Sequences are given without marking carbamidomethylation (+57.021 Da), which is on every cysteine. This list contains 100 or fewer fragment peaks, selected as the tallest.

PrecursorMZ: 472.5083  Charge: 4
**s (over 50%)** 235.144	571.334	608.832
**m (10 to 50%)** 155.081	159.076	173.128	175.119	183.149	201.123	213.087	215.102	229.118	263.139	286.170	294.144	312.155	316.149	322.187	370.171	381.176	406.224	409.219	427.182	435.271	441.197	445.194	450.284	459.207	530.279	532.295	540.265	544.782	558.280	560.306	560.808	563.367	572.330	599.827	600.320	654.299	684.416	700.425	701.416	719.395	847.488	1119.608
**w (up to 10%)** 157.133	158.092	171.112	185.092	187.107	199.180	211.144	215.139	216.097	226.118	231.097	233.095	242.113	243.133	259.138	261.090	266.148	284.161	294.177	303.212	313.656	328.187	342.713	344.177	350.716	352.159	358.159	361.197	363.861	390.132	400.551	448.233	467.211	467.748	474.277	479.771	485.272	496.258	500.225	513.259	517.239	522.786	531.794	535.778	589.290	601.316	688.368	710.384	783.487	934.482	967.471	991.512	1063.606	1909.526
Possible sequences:
1. ETVDLIPGSQFHLFRK [almost certain, 99%]
Modified residues: none
Molecular formula: C87H135N23O24
Bonds covered: 11 of 15
Taxon: Ruegeria pomeroyi
Fragment annotation:
213.09,b2-H2O
231.10,b2
242.11,PGS internal
303.21,y2
312.16,b3-H2O
316.15,TVD internal
328.19,VDL internal
350.72,y5 2+
370.17,PGSQ internal
406.22,y10 3+
427.18,b4-H2O
445.19,b4
450.28,y3
479.77,y7-NH3 2+
500.23,SQFH internal
517.24,PGSQF internal
522.79,y8-H2O 2+
530.28,a5
531.79,y8 2+
532.30,y8 2+ isotope
540.27,b5-H2O
558.28,b5
560.31,y9 2+
560.81,y9 2+ isotope
563.37,y4
599.83,y10-H2O 2+
600.32,y10-NH3 2+
608.83,y10 2+
654.30,PGSQFH internal
700.43,y5
847.49,y6
1119.61,y9

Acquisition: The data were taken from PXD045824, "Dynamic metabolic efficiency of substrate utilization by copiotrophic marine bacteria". Species in the dataset: Alteromonas macleodii and Ruegeria pomeroyi DSS-3. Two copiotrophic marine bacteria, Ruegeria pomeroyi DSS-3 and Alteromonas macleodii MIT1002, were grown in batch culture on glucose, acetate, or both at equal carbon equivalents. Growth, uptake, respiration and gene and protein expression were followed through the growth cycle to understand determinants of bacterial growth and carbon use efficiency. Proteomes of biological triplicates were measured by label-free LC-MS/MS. The sample: strain: DSS-3; material: cells; medium: acetate. Digestion of the proteins employed trypsin. Analysis was carried out on Orbitrap Fusion.